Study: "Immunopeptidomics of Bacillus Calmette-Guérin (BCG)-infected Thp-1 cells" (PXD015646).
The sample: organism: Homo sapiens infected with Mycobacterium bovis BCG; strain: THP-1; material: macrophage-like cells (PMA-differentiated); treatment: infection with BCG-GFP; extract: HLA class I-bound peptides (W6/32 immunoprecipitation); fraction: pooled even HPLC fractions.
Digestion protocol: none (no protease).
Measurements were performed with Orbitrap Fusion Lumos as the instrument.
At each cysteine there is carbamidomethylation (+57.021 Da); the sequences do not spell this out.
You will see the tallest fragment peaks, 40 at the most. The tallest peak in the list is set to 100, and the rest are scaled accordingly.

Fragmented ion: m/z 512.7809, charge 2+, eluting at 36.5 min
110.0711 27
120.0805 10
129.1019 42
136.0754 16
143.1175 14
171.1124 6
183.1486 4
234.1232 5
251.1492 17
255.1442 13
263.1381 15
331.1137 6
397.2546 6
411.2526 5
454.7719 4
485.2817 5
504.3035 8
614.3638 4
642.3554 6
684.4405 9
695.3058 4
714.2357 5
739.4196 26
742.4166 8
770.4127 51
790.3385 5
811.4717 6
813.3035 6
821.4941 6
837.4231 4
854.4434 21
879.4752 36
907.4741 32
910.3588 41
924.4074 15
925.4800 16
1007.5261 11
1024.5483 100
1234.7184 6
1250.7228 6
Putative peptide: GLDSRLQHV (very high)
Mods: none; Chemical formula: C43H73N15O14; Theoretical neutral mass: 1023.5461 Da; Bonds covered: 5 of 8; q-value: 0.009; Order not fixed by the main ion series: G1-L2, S4-L6
Peaks accounted for: 255.1442: y2+; 739.4196: y6+; 854.4434: y7+; 171.1124: b2+; 642.3554: b6+; 770.4127: b7+; 907.4741: b8+; 837.4231: y7-NH3+; 143.1175: a2+; 614.3638: a6+; 742.4166: a7+; 879.4752: a8+; 1024.5483: parent+; 485.2817: internal-SRLQ; 110.0711: immonium H